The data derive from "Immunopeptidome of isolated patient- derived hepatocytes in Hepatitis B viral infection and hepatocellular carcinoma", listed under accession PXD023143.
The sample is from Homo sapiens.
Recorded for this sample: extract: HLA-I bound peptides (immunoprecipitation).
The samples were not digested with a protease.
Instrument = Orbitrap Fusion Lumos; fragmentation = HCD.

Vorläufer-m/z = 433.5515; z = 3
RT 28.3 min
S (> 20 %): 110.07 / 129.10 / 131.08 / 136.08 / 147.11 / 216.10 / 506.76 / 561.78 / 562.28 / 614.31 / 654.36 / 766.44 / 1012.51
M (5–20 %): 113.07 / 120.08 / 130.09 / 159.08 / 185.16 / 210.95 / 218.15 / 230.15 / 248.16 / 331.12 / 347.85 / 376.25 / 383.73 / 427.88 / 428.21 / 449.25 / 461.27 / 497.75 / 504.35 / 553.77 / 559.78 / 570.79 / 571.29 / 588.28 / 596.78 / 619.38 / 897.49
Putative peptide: ASQDMFDKKTK - 99%
Mods: none | Precursor mass error: -0.7 ppm | Intensity explained: 76% | Bonds covered: 10 of 10 | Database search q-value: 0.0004 | Stretches of unproven order: none
Peak labels:
120.08: immonium F
129.10: y1-H2O
130.09: y1-NH3
131.08: a2
147.11: y1
159.08: b2
216.10: internal-SQ
230.15: y2-H2O
248.16: y2
331.12: internal-SQD
376.25: y3
383.73: y6++
427.88: parent-NH3+++
428.21: parent-NH3+++ iso1
449.25: y7++
497.75: y8-H2O++
504.35: y4
506.76: y8++
561.78: y9-H2O++
562.28: y9-NH3++
570.79: y9++
571.29: y9++ iso1
614.31: y10++
619.38: y5
766.44: y6
897.49: y7
1012.51: y8